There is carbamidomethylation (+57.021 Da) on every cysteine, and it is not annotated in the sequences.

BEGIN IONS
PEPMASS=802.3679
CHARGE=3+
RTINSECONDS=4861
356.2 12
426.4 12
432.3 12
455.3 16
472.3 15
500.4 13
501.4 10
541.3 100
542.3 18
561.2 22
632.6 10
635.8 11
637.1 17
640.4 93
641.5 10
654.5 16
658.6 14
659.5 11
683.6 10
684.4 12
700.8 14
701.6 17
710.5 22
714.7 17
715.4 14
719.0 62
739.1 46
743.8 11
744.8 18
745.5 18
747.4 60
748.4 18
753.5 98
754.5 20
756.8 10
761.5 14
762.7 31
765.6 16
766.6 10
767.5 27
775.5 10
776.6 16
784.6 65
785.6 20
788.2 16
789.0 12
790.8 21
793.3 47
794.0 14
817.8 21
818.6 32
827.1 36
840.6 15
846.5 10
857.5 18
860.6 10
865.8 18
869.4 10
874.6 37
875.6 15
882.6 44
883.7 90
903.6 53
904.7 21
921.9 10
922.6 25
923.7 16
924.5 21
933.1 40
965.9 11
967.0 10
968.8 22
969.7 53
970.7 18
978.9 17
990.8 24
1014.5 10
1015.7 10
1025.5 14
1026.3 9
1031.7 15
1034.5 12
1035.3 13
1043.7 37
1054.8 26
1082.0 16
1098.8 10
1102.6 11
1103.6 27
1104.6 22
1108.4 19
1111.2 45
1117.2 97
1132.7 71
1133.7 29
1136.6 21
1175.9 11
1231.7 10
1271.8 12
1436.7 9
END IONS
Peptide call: TAFENSEHGYGNESELVDQIR[Label:13C(6)15N(4)] - 0.99
Modifications: a heavy SILAC label on R21 | Chemical formula: C95[13C]6H151N25[15N]4O39 | Monoisotopic mass: 2404.0807 Da | Matched intensity: 41% | Bonds covered: 10 of 20 | Protein: Uncharacterized protein (NWMN_0755, A0A0H3KBL5) | Protein's organism: Staphylococcus aureus | Precursor neutral mass: 2404.082 Da | Order not shown by the fragments: T1-A2, E4-N12, Q19-I20
Matched peaks: y3 at 426.4, y4 at 541.3, y4 13C at 542.3, y5 at 640.4, y5 13C at 641.5, b12++ at 654.5, b13++ at 719.0, y6 at 753.5, y6 13C at 754.5, b14++ at 762.7, b15++ at 827.1, b16-H2O++ at 874.6, y7 at 882.6, b16++ at 883.7, b17++ at 933.1, y8 at 969.7, y8 13C at 970.7, b18++ at 990.8, y18++ at 1043.7, y9 at 1098.8, b20++ at 1111.2, y19++ at 1117.2, b13 at 1436.7

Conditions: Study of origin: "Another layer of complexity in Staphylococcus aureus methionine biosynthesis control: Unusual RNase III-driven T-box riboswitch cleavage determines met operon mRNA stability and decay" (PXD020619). Sample: Staphylococcus aureus subsp. aureus str. Newman. Enzyme used for proteolysis: trypsin. Fragmentation | CID. Fragment m/z values are accurate only to about 0.5.